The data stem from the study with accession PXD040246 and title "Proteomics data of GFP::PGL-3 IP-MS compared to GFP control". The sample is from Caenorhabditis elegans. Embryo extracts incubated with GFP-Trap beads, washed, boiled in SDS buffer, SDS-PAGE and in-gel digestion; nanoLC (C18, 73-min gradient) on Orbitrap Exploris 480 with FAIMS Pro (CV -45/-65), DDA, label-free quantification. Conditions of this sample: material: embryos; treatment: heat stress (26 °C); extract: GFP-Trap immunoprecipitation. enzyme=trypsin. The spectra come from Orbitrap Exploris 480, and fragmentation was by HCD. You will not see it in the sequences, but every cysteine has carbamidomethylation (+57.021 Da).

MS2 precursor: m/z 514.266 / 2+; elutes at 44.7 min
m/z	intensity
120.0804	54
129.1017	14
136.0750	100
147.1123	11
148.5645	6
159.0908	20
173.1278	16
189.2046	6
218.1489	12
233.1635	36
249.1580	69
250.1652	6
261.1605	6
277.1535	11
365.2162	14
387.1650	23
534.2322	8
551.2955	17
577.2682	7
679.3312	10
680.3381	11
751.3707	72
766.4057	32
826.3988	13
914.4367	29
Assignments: 147.1123 y1 +K, 218.1489 y2 +A, 365.2162 y3 +F, 551.2955 y4 +W, 680.3381 y5 +E, 751.3707 y6 +A, 914.4367 y7 +Y, 277.1535 b2 +LY, 129.1017 y1-18, 249.1580 a2, 387.1650 internal-AEW, 534.2322 internal-AEWF, 120.0804 Imm-F, 136.0750 Imm-Y, 159.0908 Imm-W
Interpretation: LYAEWFAK
Estimated confidence: 99%
Next best: -
Molecular formula: C52H70N10O12
Matched intensity: 77%
Backbone bonds with an ion: 7 of 7
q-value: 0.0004
Protein match: Uridine and thymidine phosphorylase (upp-1, Q23588)
Taxon: Caenorhabditis elegans
Neutral mass: 1026.517 Da
Stretches of unproven order: none